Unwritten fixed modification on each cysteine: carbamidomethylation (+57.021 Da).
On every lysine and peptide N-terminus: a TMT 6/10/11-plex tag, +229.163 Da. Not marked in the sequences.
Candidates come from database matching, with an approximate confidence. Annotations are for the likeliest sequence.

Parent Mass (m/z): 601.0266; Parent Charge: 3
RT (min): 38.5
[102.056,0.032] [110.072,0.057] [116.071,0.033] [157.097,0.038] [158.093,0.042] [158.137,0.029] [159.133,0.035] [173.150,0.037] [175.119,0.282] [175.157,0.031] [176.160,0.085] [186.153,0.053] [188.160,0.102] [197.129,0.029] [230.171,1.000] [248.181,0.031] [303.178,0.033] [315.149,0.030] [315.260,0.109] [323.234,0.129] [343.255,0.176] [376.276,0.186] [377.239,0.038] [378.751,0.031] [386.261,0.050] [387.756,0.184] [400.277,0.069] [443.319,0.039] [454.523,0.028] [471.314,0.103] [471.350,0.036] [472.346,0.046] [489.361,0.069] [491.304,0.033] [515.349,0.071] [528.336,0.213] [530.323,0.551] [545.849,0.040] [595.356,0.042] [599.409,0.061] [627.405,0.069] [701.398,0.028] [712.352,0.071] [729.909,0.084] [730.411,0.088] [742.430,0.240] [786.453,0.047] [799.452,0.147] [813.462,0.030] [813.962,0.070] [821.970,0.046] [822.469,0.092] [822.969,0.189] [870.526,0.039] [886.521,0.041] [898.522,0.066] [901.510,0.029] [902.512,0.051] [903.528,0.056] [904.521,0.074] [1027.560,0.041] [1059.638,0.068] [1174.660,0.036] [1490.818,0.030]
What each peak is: 175.119 y1 | 323.234 y3(2+) | 387.756 y4(2+) | 1059.638 y7 | 530.323 y7(2+) | 1174.660 y8 | 701.398 y11(2+) | 729.909 y12(2+) | 343.255 b1 | 400.277 b2 | 471.314 b3 | 528.336 b4 | 627.405 b5 | 742.430 b6 | 799.452 b7 | 898.522 b8 | 1027.560 b9 | 158.093 y1-17 | 515.349 y2-17 | 378.751 y4-18(2+) | 886.521 y5-17 | 315.260 a1 | 443.319 a3 | 599.409 a5 | 870.526 a8 | 157.097 int. GV | 471.350 int. IK | 102.056 immonium E | 230.171 cleaved tag | 730.411 y12(2+) 13C
Shortlist:
#1 LGAGVDGVEEIKR	99%
Modifications: only the fixed ones
Formula: C73[13C]8H139N19[15N]2O24
Theoretical neutral mass: 1800.0511 Da
Share of listed intensity explained: 68%
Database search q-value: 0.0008
Precursor neutral mass: 1800.058 Da
Order not fixed by the main ion series: I11-K12

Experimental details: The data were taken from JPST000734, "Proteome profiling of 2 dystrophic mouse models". Organism of origin: Mus musculus. Recorded for this sample: strain: C57BL/6 background; material: tibialis anterior muscle; health: mixed: healthy and Duchenne muscular dystrophy models; time: 80 weeks of age; multiplexed genotypes: wild type, mdx, mdx52 (3 mice each); fraction: IEF fraction 61. Enzyme used for proteolysis: trypsin. Instrument: Q Exactive; fragmentation: HCD.